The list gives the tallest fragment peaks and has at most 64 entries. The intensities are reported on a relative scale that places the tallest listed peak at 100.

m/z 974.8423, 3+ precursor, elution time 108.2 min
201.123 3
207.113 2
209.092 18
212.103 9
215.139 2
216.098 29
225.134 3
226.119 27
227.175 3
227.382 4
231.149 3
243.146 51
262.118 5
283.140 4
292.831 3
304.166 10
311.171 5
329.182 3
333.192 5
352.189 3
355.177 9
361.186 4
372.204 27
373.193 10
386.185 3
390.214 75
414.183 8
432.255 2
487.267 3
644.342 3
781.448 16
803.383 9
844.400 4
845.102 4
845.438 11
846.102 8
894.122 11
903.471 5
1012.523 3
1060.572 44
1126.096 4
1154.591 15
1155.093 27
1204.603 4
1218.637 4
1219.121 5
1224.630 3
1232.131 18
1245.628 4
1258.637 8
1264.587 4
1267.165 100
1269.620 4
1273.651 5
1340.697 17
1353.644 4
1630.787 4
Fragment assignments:
| m/z | ion |
|---|---|
| 201.123 | internal-SL |
| 215.139 | internal-TL |
| 225.134 | b2-18 |
| 226.119 | b2-17 |
| 243.146 | b2 |
| 283.140 | internal-PQG |
| 372.204 | b3-18 |
| 373.193 | b3-17 |
| 390.214 | b3 |
| 414.183 | internal-PQGM |
| 487.267 | b4 |
| 781.448 | y14^2 |
| 803.383 | b7 |
| 845.102 | y24^3 |
| 845.438 | y24^3 isotope |
| 1060.572 | y20^2 |
| 1126.096 | y21^2 |
| 1154.591 | y22^2 |
| 1155.093 | y22^2 isotope |
| 1218.637 | y23^2 |
| 1258.637 | y24-17^2 |
| 1267.165 | y24^2 |
| 1273.651 | b24-17^2 |
| 1340.697 | y25^2 |
Hits:
  NKFPQGMPAFGADALRFTLASLTQQGR 0.90
Modified residues: none | Precursor mass error: +2.7 ppm | Cleavages seen: 7 of 26 | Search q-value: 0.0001 | Source protein: Valine--tRNA ligase (valS, Q1D3Z2) | Organism: Myxococcus xanthus | Measured neutral mass: 2921.505 Da

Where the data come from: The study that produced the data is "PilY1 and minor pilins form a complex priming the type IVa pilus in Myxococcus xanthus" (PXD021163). Organism: Myxococcus xanthus DK 1622. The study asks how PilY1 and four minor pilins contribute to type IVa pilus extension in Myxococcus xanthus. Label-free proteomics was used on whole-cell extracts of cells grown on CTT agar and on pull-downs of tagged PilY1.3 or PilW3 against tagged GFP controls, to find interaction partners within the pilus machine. Sample conditions: strain: DK1622 derivative. Proteolytic enzyme: trypsin. Mass spectrometer used: Q Exactive.